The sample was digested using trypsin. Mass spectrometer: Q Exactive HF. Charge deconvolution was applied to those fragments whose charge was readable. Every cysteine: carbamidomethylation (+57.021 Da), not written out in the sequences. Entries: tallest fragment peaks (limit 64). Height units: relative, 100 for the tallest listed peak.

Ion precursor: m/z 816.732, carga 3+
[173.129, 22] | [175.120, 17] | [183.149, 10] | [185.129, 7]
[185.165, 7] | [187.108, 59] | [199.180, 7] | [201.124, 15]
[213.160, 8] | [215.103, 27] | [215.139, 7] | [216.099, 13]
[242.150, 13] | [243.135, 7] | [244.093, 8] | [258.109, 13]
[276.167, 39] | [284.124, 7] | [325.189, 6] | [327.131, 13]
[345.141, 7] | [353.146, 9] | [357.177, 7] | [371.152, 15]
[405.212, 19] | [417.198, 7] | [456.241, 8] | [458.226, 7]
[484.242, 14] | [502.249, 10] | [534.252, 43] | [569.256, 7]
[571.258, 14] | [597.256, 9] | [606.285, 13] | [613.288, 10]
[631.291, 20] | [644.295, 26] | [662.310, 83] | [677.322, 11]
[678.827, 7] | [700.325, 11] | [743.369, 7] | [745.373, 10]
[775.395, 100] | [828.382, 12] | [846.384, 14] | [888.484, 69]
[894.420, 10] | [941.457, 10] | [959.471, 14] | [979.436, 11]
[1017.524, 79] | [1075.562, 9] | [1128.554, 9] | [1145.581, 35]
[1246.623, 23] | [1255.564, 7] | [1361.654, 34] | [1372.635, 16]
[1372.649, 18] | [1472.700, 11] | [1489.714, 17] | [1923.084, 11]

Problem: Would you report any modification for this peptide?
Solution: Modifications to report: none.

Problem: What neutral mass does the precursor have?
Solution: In daltons, 2447.174, from (m/z − 1.00728) × 3.

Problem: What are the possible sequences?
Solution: DVSSLESQLQDTQELLQEETR, confident

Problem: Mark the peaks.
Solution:
| m/z | ion |
|---|---|
| 173.129 | int. SL-CO |
| 175.120 | y1 |
| 187.108 | a2 |
| 201.124 | int. SL |
| 215.103 | b2 |
| 215.139 | int. LE-CO |
| 216.099 | int. SQ |
| 242.150 | int. QL |
| 243.135 | int. LE |
| 244.093 | int. QD |
| 258.109 | int. QE |
| 276.167 | y2 |
| 284.124 | b3-H2O |
| 327.131 | int. ESQ-H2O |
| 345.141 | int. ESQ |
| 357.177 | int. LQD |
| 371.152 | b4-H2O |
| 405.212 | y3 |
| 417.198 | int. SSLE |
| 458.226 | int. LESQ |
| 484.242 | b5-H2O |
| 502.249 | b5 |
| 534.252 | y4 |
| 613.288 | b6-H2O |
| 631.291 | b6 |
| 644.295 | y5-H2O |
| 662.310 | y5 |
| 775.395 | y6 |
| 828.382 | b8-H2O |
| 846.384 | b8 |
| 888.484 | y7 |
| 941.457 | b9-H2O |
| 959.471 | b9 |
| 1017.524 | y8 |
| 1128.554 | y9-NH3 |
| 1145.581 | y9 |
| 1246.623 | y10 |
| 1361.654 | y11 |
| 1472.700 | y12-NH3 |
| 1489.714 | y12 |

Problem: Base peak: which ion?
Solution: The annotation at m/z 775.395 is y6, which stands for the last 6 residues (LQEETR), charge 1+.

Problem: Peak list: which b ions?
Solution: b2, b5, b6, b8 and b9.

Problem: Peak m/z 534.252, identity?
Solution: Peak m/z 534.252 -> y4: the last 4 residues (EETR), charge 1+.